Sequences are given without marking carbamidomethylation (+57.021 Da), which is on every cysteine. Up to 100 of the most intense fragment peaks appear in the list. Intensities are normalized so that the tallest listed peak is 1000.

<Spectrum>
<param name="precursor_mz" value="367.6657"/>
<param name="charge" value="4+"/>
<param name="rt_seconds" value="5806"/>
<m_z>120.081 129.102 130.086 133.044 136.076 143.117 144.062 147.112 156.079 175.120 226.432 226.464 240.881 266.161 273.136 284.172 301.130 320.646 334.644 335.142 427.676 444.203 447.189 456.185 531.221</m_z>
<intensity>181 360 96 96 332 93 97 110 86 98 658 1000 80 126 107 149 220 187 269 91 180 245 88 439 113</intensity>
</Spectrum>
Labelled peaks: 147.11 = y1, 284.17 = y2, 444.20 = y3, 301.13 = b2, 531.22 = b4, 334.64 = b5^2+, 427.68 = b7^2+, 456.19 = b8^2+, 129.10 = y1-H2O, 130.09 = y1-NH3, 266.16 = y2-H2O, 273.14 = a2, 133.04 = immonium C(cam), 136.08 = immonium Y
Rank 1: HYTEHADGLCHK
Confidence: 99%
Modified residues: only the fixed ones; Formula: C62H90N20O20S; Theoretical neutral mass: 1466.6361 Da; Bonds covered: 8 of 11; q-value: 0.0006

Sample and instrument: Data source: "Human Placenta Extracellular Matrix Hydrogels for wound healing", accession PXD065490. organism=Homo sapiens. Sample details: material: decellularized placental extracellular matrix. The protein sample was treated with trypsin for digestion. Tandem mass spectra were obtained on Orbitrap Exploris 480.